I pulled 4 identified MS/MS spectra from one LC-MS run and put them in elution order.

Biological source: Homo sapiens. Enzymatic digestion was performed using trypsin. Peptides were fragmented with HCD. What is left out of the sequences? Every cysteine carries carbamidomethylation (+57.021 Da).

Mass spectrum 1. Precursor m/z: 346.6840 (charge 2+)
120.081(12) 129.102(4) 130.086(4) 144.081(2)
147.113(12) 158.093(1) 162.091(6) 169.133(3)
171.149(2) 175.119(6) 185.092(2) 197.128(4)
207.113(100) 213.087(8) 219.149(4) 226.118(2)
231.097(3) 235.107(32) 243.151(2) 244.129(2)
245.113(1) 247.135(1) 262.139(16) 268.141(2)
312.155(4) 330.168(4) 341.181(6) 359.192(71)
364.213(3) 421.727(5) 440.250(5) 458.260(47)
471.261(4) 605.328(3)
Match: SFVPDK
Estimated confidence: 99%
Bonds covered: 5 of 5
Protein: Four and a half LIM domains protein 3 (FHL3, Q13643)
Stretches of unproven order: none
Identified fragments: a2 at 207.113 | y3 at 359.192 | y4 at 458.260 | b2 at 235.107 | y2 at 262.139 | y1 at 147.113 | imm. F at 120.081 | internal PD at 213.087 | y3-H2O at 341.181 | y4-H2O at 440.250 | y1-NH3 at 130.086 | internal VP at 197.128 | y1-H2O at 129.102 | internal VPD at 312.155 | internal VP-CO at 169.133 | y5 at 605.328 | y2-H2O at 244.129 | internal PD-CO at 185.092 | y2-NH3 at 245.113

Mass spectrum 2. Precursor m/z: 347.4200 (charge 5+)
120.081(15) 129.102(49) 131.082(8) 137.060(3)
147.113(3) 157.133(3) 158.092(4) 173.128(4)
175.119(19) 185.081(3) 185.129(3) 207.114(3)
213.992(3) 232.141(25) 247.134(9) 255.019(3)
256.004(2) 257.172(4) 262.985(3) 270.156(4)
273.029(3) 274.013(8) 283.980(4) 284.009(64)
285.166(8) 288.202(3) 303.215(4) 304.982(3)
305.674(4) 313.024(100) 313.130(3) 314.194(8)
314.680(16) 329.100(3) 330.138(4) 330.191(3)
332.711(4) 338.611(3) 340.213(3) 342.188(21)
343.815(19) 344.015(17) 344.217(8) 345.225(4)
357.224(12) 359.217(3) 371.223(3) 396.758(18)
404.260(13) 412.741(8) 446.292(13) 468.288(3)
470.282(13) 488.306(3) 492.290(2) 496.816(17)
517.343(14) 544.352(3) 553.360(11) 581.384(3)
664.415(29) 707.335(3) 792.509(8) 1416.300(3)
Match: RGAGKSALTVKFLTKR
Estimated confidence: 90%
Bonds covered: 12 of 15
Protein: Ras-like protein family member 12 (RASL12, Q9NYN1)
Stretches of unproven order: R1-A3, S6-A7
Identified fragments: y5 at 664.415 | b4 at 342.188 | precursor-H2O(5+) at 343.815 | y1 at 175.119 | y6(2+) at 396.758 | precursor-NH3(5+) at 344.015 | y8(2+) at 496.816 | b7(2+) at 314.680 | imm. F at 120.081 | y4 at 517.343 | y3 at 404.260 | b5 at 470.282 | y7(2+) at 446.292 | b11(3+) at 357.224 | y9(2+) at 553.360 | precursor-NH3(5+) isotope at 344.217 | b9-H2O(2+) at 412.741 | b3 at 285.166 | a4 at 314.194 | y6 at 792.509 | y2 at 303.215 | b7-H2O(2+) at 305.674 | y5(2+) at 332.711 | b6-H2O(2+) at 270.156 | a3 at 257.172 | y1-NH3 at 158.092 | b8(2+) at 371.223 | y8-NH3(2+) at 488.306 | y9-H2O(2+) at 544.352 | internal AL at 185.129 | internal AL-CO at 157.133

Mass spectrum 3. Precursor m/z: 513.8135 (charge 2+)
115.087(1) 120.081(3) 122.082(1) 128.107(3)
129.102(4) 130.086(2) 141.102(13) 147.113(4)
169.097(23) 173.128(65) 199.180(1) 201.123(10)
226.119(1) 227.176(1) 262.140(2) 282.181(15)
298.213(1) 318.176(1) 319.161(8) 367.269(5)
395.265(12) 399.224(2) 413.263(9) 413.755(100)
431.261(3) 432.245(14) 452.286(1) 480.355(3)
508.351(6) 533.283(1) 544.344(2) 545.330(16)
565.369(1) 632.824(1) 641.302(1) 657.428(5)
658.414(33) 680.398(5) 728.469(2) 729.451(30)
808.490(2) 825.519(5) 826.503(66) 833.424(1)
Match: SIPALLLGN[Deamidated]K
Estimated confidence: 99%
Bonds covered: 8 of 9
Protein: Ras-like protein family member 12 (RASL12, Q9NYN1)
Stretches of unproven order: S1-I2
Identified fragments: y8(2+) at 413.755 | y8 at 826.503 | a2 at 173.128 | y6 at 658.414 | y7 at 729.451 | internal PA at 169.097 | y5 at 545.330 | internal IPA at 282.181 | y4 at 432.245 | internal PA-CO at 141.102 | internal IPAL at 395.265 | b2 at 201.123 | y3 at 319.161 | internal PALLL at 508.351 | y1 at 147.113 | y1-H2O at 129.102 | y2 at 262.140 | y1-NH3 at 130.086 | internal LLGN[Deamidated] at 399.224 | internal LL at 227.176 | internal PALLLG at 565.369 | internal ALL at 298.213 | internal LL-CO at 199.180

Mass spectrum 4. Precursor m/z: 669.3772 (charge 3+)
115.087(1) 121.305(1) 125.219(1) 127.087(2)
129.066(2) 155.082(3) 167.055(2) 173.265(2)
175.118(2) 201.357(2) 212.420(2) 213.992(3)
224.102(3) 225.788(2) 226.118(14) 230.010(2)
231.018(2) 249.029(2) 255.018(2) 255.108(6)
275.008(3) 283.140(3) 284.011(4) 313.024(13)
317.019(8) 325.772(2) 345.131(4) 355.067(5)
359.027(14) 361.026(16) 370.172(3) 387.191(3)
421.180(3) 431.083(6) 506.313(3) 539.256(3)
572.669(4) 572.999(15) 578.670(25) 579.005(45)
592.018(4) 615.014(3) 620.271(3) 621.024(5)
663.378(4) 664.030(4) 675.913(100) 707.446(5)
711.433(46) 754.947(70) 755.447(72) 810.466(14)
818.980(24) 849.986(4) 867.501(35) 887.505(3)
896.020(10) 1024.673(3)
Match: AGSGPQSAPLEVNLAILGRR
Estimated confidence: 90%
Bonds covered: 8 of 19
Protein: Ras-like protein family member 12 (RASL12, Q9NYN1)
Stretches of unproven order: A1-G2, P9-R19
Identified fragments: y12(2+) at 675.913 | y14(2+) isotope at 755.447 | y14(2+) at 754.947 | y13(2+) at 711.433 | y16(2+) at 867.501 | y15(2+) at 818.980 | internal PQ at 226.118 | y15-NH3(2+) at 810.466 | y17(2+) at 896.020 | b4-H2O at 255.108 | precursor-H2O(3+) at 663.378 | y17-NH3(2+) at 887.505 | b5 at 370.172 | internal GPQ at 283.140 | internal GP at 155.082 | y1 at 175.118 | internal GP-CO at 127.087 | b2 at 129.066